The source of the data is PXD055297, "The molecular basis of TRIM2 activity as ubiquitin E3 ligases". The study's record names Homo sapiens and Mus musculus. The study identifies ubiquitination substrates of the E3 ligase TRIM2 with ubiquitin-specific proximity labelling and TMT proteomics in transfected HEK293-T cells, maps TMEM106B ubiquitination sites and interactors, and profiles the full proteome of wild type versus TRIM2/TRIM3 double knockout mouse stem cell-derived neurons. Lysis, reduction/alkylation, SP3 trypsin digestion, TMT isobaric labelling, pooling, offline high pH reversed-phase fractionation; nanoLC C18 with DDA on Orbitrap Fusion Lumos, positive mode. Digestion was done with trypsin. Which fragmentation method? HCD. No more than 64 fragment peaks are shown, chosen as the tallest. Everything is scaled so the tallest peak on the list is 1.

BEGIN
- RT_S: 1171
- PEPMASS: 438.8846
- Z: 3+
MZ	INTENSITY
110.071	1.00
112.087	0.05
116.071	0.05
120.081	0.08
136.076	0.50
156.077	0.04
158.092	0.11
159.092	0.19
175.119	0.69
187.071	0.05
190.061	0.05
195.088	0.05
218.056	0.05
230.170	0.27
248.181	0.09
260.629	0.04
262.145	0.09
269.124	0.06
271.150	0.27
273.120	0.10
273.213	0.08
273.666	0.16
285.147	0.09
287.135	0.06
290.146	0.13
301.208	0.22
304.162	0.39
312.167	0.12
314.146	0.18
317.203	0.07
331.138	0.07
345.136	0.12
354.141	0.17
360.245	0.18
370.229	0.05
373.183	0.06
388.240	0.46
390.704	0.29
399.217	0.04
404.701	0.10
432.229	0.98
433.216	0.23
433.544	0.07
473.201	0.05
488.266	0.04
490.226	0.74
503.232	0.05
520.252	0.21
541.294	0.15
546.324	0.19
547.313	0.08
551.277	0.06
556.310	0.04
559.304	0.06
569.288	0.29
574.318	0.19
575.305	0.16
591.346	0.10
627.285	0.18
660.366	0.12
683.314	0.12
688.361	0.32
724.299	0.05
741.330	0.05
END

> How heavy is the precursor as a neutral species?
Evaluating 3 × (m/z − 1.00728) gives 1313.632 Da.

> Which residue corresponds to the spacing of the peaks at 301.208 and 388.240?
The residue mass of serine (S) is 87.032, which matches the gap of 87.032.

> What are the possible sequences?
[+229.1629]-ASWNHGEER (99%)

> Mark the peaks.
{"110.071": "H immonium", "490.226": "y4", "175.119": "y1", "388.240": "b2", "304.162": "y2", "688.361": "b4", "230.170": "intact tag", "301.208": "b1", "159.092": "W immonium", "546.324": "a3", "574.318": "b3", "314.146": "y5++", "627.285": "y5", "360.245": "a2", "660.366": "a4", "158.092": "y1-NH3", "404.701": "b5-NH3++", "273.213": "a1", "287.135": "y2-NH3", "724.299": "y6-NH3", "187.071": "int(GE)", "370.229": "b2-H2O", "473.201": "y4-NH3", "195.088": "int(HG)", "741.330": "y6", "112.087": "R-NH3 immonium", "556.310": "b3-H2O"}

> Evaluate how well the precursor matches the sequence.
Expected m/z 438.8845; deviation +0.3 ppm.

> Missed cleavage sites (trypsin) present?
It has none.

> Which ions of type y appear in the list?
y1, y2, y4, y5 and y6.